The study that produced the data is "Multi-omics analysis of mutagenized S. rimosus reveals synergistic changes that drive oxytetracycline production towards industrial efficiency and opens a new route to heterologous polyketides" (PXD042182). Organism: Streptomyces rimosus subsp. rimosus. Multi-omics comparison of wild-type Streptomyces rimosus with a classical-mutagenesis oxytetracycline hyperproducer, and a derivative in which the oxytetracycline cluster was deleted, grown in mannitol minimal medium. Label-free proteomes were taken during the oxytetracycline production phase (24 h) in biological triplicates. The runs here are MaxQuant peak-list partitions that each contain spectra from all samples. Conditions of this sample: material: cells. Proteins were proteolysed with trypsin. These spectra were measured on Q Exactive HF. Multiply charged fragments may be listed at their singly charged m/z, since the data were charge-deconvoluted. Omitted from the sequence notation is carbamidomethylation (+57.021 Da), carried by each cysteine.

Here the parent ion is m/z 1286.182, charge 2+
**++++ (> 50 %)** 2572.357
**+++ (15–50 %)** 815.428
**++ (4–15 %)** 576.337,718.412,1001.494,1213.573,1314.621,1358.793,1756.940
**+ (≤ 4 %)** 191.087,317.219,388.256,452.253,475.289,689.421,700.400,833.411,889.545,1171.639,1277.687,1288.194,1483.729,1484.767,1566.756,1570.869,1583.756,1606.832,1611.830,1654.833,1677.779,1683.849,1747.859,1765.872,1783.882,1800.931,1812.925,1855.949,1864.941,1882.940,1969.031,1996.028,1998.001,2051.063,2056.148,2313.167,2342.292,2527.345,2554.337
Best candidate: TELSLRN(+0.98)GEPDTPATVTVITSAGIK, confident
PTMs: deamidation on N7
Elemental formula: C110H187N29O41
Calculated monoisotopic mass: 2570.3439 Da
Intensity explained: 41%
Bond coverage: 13 of 24
Neutral mass: 2570.349 Da
Order not shown by the fragments: T1-R6, G8-E9, P10-D11, P13-T15, G23-K25
Peak labels: 815.428 (b(7)); 1213.573 (b(11)); 1756.940 (y(18)); 1001.494 (b(9)); 1358.793 (y(14)); 1314.621 (b(12)); 576.337 (y(6)); 689.421 (y(7)); 1882.940 (b(18)); 1570.869 (y(16)); 1765.872 (b(17)-H2O); 1864.941 (b(18)-H2O); 317.219 (y(3)); 889.545 (y(9)); 475.289 (y(5)); 700.400 (b(6)); 388.256 (y(4)); 1996.028 (b(19)); 1783.882 (b(17)); 1583.756 (b(15)); 833.411 (b(16)-NH3++)